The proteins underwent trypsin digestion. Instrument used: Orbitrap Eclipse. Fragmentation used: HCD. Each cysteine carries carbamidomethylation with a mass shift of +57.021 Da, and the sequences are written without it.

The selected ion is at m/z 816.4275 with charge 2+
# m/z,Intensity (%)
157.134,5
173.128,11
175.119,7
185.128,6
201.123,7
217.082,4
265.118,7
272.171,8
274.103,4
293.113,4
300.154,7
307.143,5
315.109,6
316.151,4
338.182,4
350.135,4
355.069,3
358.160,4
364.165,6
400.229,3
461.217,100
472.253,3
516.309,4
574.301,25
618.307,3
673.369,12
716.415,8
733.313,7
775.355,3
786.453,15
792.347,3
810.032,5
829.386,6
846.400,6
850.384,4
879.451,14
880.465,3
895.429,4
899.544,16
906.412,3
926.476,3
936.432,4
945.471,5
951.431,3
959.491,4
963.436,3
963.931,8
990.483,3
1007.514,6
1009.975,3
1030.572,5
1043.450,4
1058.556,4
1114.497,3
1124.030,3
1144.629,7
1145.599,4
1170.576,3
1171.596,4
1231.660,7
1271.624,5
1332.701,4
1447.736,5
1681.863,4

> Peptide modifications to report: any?
No modifications to list.

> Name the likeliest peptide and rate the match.
IADTSNMLLVIPGCK
Chance of being right: 99%

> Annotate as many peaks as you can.
157.134 [a2], 185.128 [b2], 217.082 [DT internal], 300.154 [b3], 307.143 [y2], 315.109 [PGC internal], 364.165 [y3], 461.217 [y4], 574.301 [y5], 673.369 [y6], 733.313 [b7], 786.453 [y7], 846.400 [b8], 899.544 [y8], 959.491 [b9], 1030.572 [y9], 1058.556 [b10], 1144.629 [y10], 1231.660 [y11], 1332.701 [y12], 1447.736 [y13]

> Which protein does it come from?
Sister chromatid cohesion protein DCC1 (LOC118237659, A0A9J7GJK9), residues 179 to 193.

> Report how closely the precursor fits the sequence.
The error is -1.1 ppm, given a calculated m/z of 816.4284.

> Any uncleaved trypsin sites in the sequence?
No missed cleavages.